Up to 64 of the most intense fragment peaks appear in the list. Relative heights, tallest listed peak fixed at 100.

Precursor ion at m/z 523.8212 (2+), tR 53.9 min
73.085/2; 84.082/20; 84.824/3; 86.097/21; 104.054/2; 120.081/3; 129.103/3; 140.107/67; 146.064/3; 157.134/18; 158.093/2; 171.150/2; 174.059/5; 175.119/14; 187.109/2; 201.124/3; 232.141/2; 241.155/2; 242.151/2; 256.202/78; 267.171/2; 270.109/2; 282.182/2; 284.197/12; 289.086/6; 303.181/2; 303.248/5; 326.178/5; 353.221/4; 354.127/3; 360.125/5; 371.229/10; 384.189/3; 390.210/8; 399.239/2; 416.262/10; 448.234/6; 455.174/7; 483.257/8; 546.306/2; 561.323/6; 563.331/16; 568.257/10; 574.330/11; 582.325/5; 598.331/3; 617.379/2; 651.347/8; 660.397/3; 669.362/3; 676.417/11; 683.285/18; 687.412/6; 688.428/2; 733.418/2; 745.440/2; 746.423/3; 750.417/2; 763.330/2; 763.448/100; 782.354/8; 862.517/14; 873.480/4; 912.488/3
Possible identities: {"K[Propionyl]VSLFGK[Propionyl]R": "more likely than not", "[Propionyl]-KVSLFGK[Propionyl]R": "less likely"}
The site of the modification is ambiguous.
From protein: Kinetochore protein NDC80 homolog (NDC80, O14777)
Taxon: Homo sapiens
Neutral mass: 1045.628 Da
Annotation under the best match:
73.085/2 unknown; 84.082/20 unknown; 84.824/3 unknown; 86.097/21 Imm-L/I; 104.054/2 unknown; 120.081/3 Imm-F; 129.103/3 unknown; 140.107/67 unknown; 146.064/3 unknown; 157.134/18 a1; 158.093/2 y1-NH3; 171.150/2 unknown; 174.059/5 unknown; 175.119/14 y1; 187.109/2 int(VS); 201.124/3 int(SL); 232.141/2 unknown; 241.155/2 unknown; 242.151/2 int(GK[Propionyl]); 256.202/78 a2; 267.171/2 b2-NH3; 270.109/2 unknown; 282.182/2 unknown; 284.197/12 b2; 289.086/6 unknown; 303.181/2 unknown; 303.248/5 unknown; 326.178/5 unknown; 353.221/4 b3-H2O; 354.127/3 unknown; 360.125/5 unknown; 371.229/10 b3; 384.189/3 unknown; 390.210/8 unknown; 399.239/2 y3-NH3; 416.262/10 y3; 448.234/6 unknown; 455.174/7 unknown; 483.257/8 unknown; 546.306/2 y4-NH3; 561.323/6 unknown; 563.331/16 y4; 568.257/10 unknown; 574.330/11 unknown; 582.325/5 unknown; 598.331/3 unknown; 617.379/2 unknown; 651.347/8 unknown; 660.397/3 unknown; 669.362/3 unknown; 676.417/11 y5; 683.285/18 unknown; 687.412/6 unknown; 688.428/2 unknown; 733.418/2 unknown; 745.440/2 y6-H2O; 746.423/3 y6-NH3; 750.417/2 unknown; 763.330/2 unknown; 763.448/100 y6; 782.354/8 unknown; 862.517/14 y7; 873.480/4 unknown; 912.488/3 unknown

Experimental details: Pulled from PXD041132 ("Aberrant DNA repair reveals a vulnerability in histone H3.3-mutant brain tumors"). The biological source of the sample is Homo sapiens. The sample: strain: U2OS; material: cells (histone gel bands from total extract). Digestion of the proteins employed trypsin. Which instrument and fragmentation? Q Exactive HF and HCD.